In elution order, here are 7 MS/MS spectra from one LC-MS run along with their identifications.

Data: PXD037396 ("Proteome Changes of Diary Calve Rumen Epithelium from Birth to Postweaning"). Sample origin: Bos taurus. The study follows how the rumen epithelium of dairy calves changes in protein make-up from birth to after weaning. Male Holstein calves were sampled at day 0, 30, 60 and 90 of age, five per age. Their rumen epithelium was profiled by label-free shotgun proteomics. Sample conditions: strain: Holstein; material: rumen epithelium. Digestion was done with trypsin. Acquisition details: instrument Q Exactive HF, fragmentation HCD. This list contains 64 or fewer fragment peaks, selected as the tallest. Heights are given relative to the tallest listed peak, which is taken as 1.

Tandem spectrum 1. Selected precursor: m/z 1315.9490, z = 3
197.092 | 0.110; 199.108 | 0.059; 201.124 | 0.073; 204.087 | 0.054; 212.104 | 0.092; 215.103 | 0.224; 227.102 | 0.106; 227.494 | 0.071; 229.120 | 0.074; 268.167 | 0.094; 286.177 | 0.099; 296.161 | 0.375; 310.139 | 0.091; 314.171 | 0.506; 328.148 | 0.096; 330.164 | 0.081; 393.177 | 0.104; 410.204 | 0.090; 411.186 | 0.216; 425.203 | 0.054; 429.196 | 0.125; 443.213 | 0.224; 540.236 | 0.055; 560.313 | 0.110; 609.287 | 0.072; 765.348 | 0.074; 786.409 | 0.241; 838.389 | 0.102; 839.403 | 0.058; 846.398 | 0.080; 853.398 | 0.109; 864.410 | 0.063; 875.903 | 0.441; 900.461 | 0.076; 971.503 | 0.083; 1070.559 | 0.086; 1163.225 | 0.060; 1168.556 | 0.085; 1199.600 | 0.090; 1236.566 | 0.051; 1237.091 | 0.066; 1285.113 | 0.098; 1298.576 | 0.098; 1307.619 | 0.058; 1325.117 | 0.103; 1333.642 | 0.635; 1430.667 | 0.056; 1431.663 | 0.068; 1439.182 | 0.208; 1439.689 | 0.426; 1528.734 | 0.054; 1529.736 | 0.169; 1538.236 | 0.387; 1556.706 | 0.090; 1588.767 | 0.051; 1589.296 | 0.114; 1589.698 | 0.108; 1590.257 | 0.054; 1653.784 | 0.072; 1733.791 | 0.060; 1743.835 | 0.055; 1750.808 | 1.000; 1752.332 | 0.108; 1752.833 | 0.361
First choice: [+42.0106]-ATVEPETTPTPNPPPTEEEKTESNQEVANPEHYIK
Posterior probability: 0.90
Mods: acetylation on the N-terminus
Calculated mass: 3944.8440 Da
What each peak is:
| m/z | ion |
|---|---|
| 197.092 | b(2)-H2O |
| 199.108 | internal-TP |
| 201.124 | internal-TV |
| 212.104 | internal-PN |
| 215.103 | b(2) |
| 227.102 | internal-EP |
| 229.120 | internal-VE |
| 286.177 | a(3) |
| 296.161 | b(3)-H2O |
| 310.139 | internal-PET-H2O |
| 314.171 | b(3) |
| 328.148 | internal-PET |
| 330.164 | internal-TVE |
| 410.204 | internal-PTPN |
| 425.203 | b(4)-H2O |
| 429.196 | internal-PETT |
| 443.213 | b(4) |
| 560.313 | y(4) |
| 786.409 | y(6) |
| 853.398 | b(8)-H2O |
| 900.461 | y(7) |
| 971.503 | y(8) |
| 1070.559 | y(9) |
| 1199.600 | y(10) |
| 1236.566 | y(21)²⁺ |
| 1285.113 | y(22)²⁺ |
| 1325.117 | y(23)-NH3²⁺ |
| 1333.642 | y(23)²⁺ |
| 1430.667 | y(25)-NH3²⁺ |
| 1439.182 | y(25)²⁺ |
| 1439.689 | y(25)²⁺ iso1 |
| 1528.734 | y(13) |
| 1529.736 | y(27)-NH3²⁺ |
| 1538.236 | y(27)²⁺ |
| 1588.767 | y(28)²⁺ |
| 1743.835 | y(31)-NH3²⁺ |
| 1752.332 | y(31)²⁺ |
| 1752.833 | y(31)²⁺ iso1 |

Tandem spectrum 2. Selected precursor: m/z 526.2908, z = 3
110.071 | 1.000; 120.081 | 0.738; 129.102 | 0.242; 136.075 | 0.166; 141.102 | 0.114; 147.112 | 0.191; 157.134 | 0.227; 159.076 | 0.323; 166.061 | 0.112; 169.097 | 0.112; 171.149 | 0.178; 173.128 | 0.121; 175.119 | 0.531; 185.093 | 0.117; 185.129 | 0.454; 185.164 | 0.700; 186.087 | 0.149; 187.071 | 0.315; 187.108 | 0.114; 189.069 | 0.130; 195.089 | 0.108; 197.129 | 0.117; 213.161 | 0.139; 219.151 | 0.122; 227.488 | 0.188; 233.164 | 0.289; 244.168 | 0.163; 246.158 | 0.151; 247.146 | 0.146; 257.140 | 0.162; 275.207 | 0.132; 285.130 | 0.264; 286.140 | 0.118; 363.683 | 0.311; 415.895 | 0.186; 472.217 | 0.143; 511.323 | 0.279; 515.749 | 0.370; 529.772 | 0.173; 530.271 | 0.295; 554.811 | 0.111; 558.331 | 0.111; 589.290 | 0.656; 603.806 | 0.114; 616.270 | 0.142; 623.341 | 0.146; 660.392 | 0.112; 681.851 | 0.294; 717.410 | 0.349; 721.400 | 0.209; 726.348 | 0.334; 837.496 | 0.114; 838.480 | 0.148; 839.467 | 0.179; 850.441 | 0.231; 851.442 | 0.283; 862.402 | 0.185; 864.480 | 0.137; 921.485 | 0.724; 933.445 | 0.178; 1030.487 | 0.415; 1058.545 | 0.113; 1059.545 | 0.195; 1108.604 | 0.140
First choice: LAFHGVLLHGLEDR
Posterior probability: 0.90
Mods: none
Calculated mass: 1575.8522 Da
What each peak is:
| m/z | ion |
|---|---|
| 110.071 | imm H |
| 120.081 | imm F |
| 157.134 | a(2) |
| 175.119 | y(1) |
| 185.129 | b(2) |
| 286.140 | y(5)-H2O²⁺ |
| 363.683 | y(6)²⁺ |
| 415.895 | y(11)³⁺ |
| 554.811 | y(10)²⁺ |
| 589.290 | y(5) |
| 623.341 | y(11)²⁺ |
| 726.348 | y(6) |
| 1108.604 | y(10) |
Further peaks fit a co-eluting peptide: LVGVFHAEYGVLNR (3+, m/z 525.29): b(2) 213.161, y(6) 721.400, y(7) 850.441, y(8) 921.485, y(9) 1058.545

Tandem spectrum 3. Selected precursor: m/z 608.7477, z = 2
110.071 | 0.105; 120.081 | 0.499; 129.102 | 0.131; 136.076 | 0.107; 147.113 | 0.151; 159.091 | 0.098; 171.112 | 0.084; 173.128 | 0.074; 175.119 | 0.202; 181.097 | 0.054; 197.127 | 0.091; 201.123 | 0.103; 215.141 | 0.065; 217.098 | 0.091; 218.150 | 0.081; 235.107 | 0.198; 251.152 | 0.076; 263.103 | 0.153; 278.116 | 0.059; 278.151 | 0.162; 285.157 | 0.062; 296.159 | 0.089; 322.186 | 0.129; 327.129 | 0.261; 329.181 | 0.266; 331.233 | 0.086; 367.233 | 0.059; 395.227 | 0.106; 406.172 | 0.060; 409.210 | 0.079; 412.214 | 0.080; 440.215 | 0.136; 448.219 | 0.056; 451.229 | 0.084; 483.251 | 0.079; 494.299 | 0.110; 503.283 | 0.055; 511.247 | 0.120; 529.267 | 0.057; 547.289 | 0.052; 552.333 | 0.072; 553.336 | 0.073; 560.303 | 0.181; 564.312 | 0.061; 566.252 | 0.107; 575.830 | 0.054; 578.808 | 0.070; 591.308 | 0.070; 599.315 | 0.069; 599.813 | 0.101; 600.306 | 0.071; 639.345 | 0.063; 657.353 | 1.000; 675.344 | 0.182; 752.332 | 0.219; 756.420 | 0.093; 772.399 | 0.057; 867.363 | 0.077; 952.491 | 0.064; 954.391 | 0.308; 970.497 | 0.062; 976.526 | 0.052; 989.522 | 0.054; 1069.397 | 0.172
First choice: FDSDWDEFR
Posterior probability: 0.99
Mods: none
Calculated mass: 1215.4833 Da
What each peak is:
| m/z | ion |
|---|---|
| 120.081 | imm F |
| 159.091 | imm W |
| 175.119 | y(1) |
| 235.107 | a(2) |
| 263.103 | b(2) |
| 322.186 | y(2) |
| 451.229 | y(3) |
| 566.252 | y(4) |
| 752.332 | y(5) |
| 867.363 | y(6) |
| 954.391 | y(7) |

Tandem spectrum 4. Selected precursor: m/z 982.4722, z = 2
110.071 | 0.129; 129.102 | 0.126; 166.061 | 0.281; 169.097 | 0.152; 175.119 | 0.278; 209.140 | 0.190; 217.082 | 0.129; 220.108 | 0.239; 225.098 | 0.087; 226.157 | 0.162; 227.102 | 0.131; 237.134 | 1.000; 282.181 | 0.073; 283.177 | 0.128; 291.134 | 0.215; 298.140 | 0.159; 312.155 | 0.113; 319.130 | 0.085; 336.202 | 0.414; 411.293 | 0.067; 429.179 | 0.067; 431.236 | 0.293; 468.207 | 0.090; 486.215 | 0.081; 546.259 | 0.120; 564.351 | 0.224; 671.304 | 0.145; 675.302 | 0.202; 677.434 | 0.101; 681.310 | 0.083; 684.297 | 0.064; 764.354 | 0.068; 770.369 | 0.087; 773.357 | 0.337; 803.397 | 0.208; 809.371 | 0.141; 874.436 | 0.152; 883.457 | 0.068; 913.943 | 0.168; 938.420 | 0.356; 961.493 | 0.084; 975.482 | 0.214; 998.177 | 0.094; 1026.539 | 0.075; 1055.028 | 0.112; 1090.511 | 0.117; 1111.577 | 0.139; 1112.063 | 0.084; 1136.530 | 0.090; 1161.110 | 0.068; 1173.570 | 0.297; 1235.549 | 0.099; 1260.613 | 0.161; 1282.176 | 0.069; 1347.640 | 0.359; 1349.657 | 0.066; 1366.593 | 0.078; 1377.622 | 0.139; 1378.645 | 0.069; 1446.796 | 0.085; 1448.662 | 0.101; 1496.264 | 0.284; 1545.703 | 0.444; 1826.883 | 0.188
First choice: DTLSSISSPDLTSELGEGR
Posterior probability: 0.90
Mods: none
Calculated mass: 1962.9382 Da
What each peak is:
| m/z | ion |
|---|---|
| 175.119 | y(1) |
| 217.082 | b(2) |
| 312.155 | b(3)-H2O |
| 486.215 | b(5)-H2O |
| 773.357 | b(8)-H2O |
| 874.436 | y(17)²⁺ |
| 961.493 | y(9) |
| 1173.570 | y(11) |
| 1260.613 | y(12) |
| 1347.640 | y(13) |
Further peaks fit a co-eluting peptide: VHVSEEGAEPEAMLEVLGPKPALPAGTEDTAKEDAANR (4+, m/z 982.98): b(2) 237.134, b(3) 336.202, y(4) 431.236, y(5) 546.259, y(6) 675.302, y(7) 803.397, b(9) 938.420, y(9) 975.482, y(10) 1090.511, b(12) 1235.549, b(13) 1366.593, y(13) 1377.622, y(14) 1448.662, y(15) 1545.703, y(18) 1826.883

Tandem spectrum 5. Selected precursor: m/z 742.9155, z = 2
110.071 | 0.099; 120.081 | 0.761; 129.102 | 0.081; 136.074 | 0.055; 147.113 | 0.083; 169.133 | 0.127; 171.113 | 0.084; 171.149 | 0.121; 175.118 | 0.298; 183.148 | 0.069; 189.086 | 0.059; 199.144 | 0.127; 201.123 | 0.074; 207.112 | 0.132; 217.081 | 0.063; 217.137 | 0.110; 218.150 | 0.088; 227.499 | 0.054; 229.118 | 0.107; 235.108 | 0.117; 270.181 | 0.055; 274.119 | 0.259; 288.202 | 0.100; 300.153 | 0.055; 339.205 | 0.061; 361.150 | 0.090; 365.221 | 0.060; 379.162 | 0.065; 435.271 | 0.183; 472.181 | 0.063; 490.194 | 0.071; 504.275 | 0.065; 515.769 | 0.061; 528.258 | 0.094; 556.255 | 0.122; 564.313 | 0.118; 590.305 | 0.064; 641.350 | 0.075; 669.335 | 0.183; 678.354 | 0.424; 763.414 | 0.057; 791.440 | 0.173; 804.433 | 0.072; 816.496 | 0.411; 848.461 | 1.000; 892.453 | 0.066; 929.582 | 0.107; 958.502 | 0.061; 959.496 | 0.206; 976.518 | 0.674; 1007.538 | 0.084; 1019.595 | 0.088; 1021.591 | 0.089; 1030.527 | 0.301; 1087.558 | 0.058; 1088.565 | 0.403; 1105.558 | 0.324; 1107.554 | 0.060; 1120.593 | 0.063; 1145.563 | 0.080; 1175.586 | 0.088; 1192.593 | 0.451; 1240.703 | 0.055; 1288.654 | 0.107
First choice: LMSSHLPIQLFAK
Posterior probability: 0.99
Mods: none
Calculated mass: 1483.8221 Da
What each peak is:
| m/z | ion |
|---|---|
| 110.071 | imm H |
| 120.081 | imm F |
| 129.102 | y(1)-H2O |
| 147.113 | y(1) |
| 201.123 | y(2)-NH3 |
| 217.137 | a(2) |
| 218.150 | y(2) |
| 339.205 | internal-PIQ |
| 365.221 | y(3) |
| 504.275 | b(9)²⁺ |
| 528.258 | a(5) |
| 556.255 | b(5) |
| 669.335 | b(6) |
| 816.496 | y(7) |
| 929.582 | y(8) |
| 1007.538 | b(9) |
| 1240.703 | y(11) |
Further peaks fit a co-eluting peptide: GSFSEQGINEFLR (2+, m/z 742.36): y(1) 175.118, y(2) 288.202, b(4) 379.162, y(3) 435.271, y(4) 564.313, y(5) 678.354, y(6) 791.440, y(7) 848.461, y(8) 976.518, y(9) 1105.558, y(10) 1192.593

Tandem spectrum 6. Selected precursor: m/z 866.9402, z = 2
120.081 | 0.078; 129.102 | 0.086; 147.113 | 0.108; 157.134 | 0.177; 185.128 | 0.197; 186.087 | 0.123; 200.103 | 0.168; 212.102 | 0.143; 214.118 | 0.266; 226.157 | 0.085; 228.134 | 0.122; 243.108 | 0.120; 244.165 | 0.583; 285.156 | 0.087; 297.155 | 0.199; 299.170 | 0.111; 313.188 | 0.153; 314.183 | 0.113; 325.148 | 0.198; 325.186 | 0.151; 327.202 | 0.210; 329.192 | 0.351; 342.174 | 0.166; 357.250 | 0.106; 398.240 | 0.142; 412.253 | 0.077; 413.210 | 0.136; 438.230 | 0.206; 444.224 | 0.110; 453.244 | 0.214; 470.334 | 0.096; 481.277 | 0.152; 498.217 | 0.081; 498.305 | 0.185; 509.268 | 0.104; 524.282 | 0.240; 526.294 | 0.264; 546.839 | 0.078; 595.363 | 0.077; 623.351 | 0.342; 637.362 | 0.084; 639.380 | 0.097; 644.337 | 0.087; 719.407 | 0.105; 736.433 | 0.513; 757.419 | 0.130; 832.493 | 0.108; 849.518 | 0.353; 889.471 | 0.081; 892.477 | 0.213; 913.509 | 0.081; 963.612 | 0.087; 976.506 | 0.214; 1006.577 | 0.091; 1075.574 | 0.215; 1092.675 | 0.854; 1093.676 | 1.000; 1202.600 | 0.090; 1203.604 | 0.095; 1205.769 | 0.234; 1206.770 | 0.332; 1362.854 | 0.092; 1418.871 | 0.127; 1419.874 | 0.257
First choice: VNDDTIVSWVNETLK
Posterior probability: 0.90
Mods: none
Calculated mass: 1731.8679 Da
What each peak is:
| m/z | ion |
|---|---|
| 129.102 | y(1)-H2O |
| 147.113 | y(1) |
| 214.118 | b(2) |
| 889.471 | y(7) |
| 976.506 | y(8) |
| 1075.574 | y(9) |

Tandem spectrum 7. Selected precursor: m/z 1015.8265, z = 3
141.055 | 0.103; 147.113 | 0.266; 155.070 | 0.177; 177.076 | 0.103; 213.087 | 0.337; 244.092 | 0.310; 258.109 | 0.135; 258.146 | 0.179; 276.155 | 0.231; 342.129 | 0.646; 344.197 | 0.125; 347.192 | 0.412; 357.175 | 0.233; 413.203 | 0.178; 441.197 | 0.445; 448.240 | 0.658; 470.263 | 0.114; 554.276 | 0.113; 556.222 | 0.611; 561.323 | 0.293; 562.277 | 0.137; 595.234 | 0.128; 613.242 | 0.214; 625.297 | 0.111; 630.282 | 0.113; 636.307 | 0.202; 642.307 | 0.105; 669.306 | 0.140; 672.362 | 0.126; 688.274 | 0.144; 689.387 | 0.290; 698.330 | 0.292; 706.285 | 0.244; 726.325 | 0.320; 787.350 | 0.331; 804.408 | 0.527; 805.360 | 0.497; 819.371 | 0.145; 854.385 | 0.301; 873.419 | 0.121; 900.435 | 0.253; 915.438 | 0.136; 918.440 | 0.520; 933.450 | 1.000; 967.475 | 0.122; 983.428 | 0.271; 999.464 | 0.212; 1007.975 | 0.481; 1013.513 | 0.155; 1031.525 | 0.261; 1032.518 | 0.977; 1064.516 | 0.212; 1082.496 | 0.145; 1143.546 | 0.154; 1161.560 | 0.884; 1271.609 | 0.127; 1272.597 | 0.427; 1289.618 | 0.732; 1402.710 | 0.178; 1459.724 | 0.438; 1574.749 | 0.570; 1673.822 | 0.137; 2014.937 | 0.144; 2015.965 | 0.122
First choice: GGELSMMVLLPDEVDGLQEVEDQLTAEK
Posterior probability: 0.99
Mods: none
Calculated mass: 3044.4570 Da
What each peak is:
| m/z | ion |
|---|---|
| 147.113 | y(1) |
| 213.087 | internal-PD |
| 244.092 | b(3) |
| 258.109 | internal-QE |
| 258.146 | y(2)-H2O |
| 276.155 | y(2) |
| 342.129 | internal-PDE |
| 344.197 | internal-MVL |
| 347.192 | y(3) |
| 357.175 | b(4) |
| 441.197 | internal-PDEV |
| 448.240 | y(4) |
| 470.263 | internal-LQEV |
| 556.222 | internal-PDEVD |
| 561.323 | y(5) |
| 613.242 | internal-PDEVDG |
| 636.307 | y(11)-H2O²⁺ |
| 672.362 | y(6)-NH3 |
| 688.274 | b(7)-H2O |
| 689.387 | y(6) |
| 706.285 | b(7) |
| 787.350 | b(8)-H2O |
| 804.408 | y(7) |
| 805.360 | b(8) |
| 900.435 | b(9)-H2O |
| 915.438 | y(8)-H2O |
| 918.440 | b(9) |
| 933.450 | y(8) |
| 999.464 | y(18)-NH3²⁺ |
| 1007.975 | y(18)²⁺ |
| 1013.513 | b(10)-H2O |
| 1031.525 | b(10) |
| 1032.518 | y(9) |
| 1064.516 | y(19)²⁺ |
| 1143.546 | y(10)-H2O |
| 1161.560 | y(10) |
| 1271.609 | y(11)-H2O |
| 1272.597 | y(11)-NH3 |
| 1289.618 | y(11) |
| 1402.710 | y(12) |
| 1459.724 | y(13) |
| 1574.749 | y(14) |
| 1673.822 | y(15) |
| 2014.937 | y(18) |